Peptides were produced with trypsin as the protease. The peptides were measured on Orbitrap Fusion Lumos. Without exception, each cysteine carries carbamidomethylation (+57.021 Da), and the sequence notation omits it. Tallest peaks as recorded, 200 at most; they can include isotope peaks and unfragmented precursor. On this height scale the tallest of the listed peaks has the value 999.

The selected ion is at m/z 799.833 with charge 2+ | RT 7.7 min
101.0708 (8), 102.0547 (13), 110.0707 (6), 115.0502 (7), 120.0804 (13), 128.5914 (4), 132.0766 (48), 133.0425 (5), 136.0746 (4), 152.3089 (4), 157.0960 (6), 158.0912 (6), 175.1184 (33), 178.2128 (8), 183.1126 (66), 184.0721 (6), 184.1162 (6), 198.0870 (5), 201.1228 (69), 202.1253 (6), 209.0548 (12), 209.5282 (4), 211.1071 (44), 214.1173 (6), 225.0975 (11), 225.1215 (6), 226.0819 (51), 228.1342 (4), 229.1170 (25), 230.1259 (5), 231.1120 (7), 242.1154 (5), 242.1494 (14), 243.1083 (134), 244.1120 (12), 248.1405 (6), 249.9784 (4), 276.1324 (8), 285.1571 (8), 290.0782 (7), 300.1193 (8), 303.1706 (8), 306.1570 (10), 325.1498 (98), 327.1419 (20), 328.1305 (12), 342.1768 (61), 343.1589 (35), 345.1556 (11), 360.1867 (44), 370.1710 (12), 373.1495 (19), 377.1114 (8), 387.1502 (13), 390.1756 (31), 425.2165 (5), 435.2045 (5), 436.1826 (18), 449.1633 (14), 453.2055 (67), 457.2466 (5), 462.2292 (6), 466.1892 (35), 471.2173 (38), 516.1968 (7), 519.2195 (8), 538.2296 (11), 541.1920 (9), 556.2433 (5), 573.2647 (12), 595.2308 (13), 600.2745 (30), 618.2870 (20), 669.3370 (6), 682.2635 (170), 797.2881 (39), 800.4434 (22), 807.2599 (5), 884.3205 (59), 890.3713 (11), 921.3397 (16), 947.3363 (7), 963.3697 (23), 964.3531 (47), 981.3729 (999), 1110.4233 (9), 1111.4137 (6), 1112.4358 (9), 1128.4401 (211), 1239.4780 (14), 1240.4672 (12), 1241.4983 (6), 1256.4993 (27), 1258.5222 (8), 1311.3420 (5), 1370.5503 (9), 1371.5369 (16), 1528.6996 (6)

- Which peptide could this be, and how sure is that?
  EVNQFPSDSECMR
Chance of being right: 0.99
Alternative assignments: none found

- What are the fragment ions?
  101.07 = immonium Q; 102.05 = a1+; 120.08 = immonium F; 133.04 = immonium C(cam); 158.09 = y1-NH3+; 175.12 = y1+; 201.12 = a2+; 202.13 = a2+ iso1; 211.11 = b2-H2O+; 214.12 = internal VN; 229.12 = b2+; 243.11 = internal NQ; 244.11 = internal NQ iso1; 248.14 = internal QF-CO; 276.13 = internal QF; 290.08 = internal EC; 300.12 = internal PSD; 306.16 = y2+; 325.15 = b3-H2O+; 342.18 = internal VNQ; 343.16 = b3+; 377.11 = internal SEC; 387.15 = internal PSDS; 390.18 = internal NQF; 449.16 = y3-NH3+; 453.21 = b4-H2O+; 466.19 = y3+; 471.22 = b4+; 595.23 = y4+; 600.27 = b5-H2O+; 618.29 = b5+; 682.26 = y5+; 797.29 = y6+; 884.32 = y7+; 963.37 = y8-H2O+; 964.35 = y8-NH3+; 981.37 = y8+; 1110.42 = y9-H2O+; 1128.44 = y9+; 1239.48 = y10-NH3+; 1256.50 = y10+; 1370.55 = y11+

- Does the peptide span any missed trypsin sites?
  Missed sites: 0.

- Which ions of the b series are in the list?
  b2, b3, b4 and b5.